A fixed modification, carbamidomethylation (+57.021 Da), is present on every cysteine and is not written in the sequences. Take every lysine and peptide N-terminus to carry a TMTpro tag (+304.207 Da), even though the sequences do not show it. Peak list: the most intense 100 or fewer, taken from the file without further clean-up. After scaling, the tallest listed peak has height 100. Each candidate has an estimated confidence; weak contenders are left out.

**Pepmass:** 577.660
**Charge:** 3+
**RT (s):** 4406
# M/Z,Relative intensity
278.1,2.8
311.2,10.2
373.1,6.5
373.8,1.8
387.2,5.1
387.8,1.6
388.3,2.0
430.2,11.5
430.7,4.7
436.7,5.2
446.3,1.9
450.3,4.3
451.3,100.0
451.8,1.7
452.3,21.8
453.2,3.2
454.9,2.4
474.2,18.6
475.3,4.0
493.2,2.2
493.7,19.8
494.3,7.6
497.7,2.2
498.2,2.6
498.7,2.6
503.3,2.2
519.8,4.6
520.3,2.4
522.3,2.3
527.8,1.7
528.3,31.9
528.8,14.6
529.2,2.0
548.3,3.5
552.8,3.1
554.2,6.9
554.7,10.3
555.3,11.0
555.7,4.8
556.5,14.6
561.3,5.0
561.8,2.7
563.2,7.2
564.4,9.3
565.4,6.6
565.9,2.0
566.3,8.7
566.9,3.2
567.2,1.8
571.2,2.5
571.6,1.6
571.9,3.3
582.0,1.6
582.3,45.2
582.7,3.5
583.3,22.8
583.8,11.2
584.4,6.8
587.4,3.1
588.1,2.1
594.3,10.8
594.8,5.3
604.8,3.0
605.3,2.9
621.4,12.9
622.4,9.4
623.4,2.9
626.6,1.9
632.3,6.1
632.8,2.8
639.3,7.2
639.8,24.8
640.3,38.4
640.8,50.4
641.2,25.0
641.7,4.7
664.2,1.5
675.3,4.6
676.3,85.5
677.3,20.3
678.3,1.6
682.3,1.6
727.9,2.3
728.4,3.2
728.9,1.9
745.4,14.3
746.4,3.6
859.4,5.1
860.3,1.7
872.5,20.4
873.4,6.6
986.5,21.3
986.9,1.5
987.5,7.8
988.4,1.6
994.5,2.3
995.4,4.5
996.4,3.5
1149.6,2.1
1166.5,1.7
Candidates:
  EEIPVNYMK [confident, 99%]
Monoisotopic mass: 1729.9570 Da
Bonds covered: 6 of 8
Observed mass: 1729.958 Da
Ions assigned: 430.2 is y4^2, 436.7 is b5^2, 451.3 is y1, 493.7 is b6^2, 528.3 is y6^2, 563.2 is b2, 564.4 is y2-18, 566.3 is b7-18^2, 582.3 is y2, 640.8 is b8^2, 676.3 is b3, 677.3 is b3 iso1, 728.4 is y3-17, 745.4 is y3, 746.4 is y3 iso1, 859.4 is y4, 860.3 is y4 iso1, 872.5 is b5, 873.4 is b5 iso1, 986.5 is b6, 1149.6 is b7

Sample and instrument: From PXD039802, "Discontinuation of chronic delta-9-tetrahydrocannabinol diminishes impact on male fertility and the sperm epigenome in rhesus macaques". The origin of the sample is Macaca mulatta. Experimental condition: run type: fraction series; material: seminal fluid; mixed conditions: pre-THC, moderate THC, heavy THC and post-discontinuation samples plus pooled reference. Digestion of the proteins employed trypsin. MS used: Orbitrap Fusion. Fragment masses are of low resolution, good to about 0.5 m/z.